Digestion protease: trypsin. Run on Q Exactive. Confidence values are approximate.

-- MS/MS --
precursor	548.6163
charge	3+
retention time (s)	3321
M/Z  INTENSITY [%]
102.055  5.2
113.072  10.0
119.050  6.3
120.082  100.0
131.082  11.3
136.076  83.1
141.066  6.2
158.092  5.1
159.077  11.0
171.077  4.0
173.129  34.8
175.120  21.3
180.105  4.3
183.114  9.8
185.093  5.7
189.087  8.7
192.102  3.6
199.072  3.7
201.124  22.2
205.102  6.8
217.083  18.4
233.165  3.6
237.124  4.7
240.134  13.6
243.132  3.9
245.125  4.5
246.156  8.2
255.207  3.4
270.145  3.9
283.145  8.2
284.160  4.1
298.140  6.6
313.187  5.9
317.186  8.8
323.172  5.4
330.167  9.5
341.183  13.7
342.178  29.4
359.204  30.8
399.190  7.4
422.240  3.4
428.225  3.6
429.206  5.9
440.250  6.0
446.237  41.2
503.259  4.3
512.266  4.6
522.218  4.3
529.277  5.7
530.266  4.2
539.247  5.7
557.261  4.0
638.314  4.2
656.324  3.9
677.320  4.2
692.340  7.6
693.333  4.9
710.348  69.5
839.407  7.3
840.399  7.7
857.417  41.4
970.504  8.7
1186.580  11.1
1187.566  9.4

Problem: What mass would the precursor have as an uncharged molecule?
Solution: 1642.827 Da, where the mass equals 3 times (m/z − 1.00728).

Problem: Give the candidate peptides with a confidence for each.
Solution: GTVTVSEIFYTSPSR - secure

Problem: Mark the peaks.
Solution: 175.120 y1; 359.204 y3; 180.105 y3++; 446.237 y4; 710.348 y6; 857.417 y7; 429.206 y7++; 970.504 y8; 1186.580 y10; 159.077 b2; 158.092 y1-NH3; 245.125 y2-NH3; 342.178 y3-NH3; 428.225 y4-H2O; 529.277 y5-H2O; 530.266 y5-NH3; 692.340 y6-H2O; 839.407 y7-H2O; 840.399 y7-NH3; 141.066 b2-H2O; 240.134 b3-H2O; 341.183 b4-H2O; 440.250 b5-H2O; 656.324 b7-H2O; 131.082 a2; 171.077 int(TS-H2O); 173.129 int(TV-CO); 183.114 int(TV-H2O); 185.093 int(SP); 189.087 int(TS); 199.072 int(SE-H2O); 201.124 int(TV); 217.083 int(SE); 330.167 int(SEI); 102.055 immonium E; 120.082 immonium F; 136.076 immonium Y

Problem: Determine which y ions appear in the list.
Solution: y1, y3, y4, y6, y7, y8 and y10.

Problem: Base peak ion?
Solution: Peak m/z 120.082 -> immonium F: the immonium ion of phenylalanine.

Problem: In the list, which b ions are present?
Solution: b2.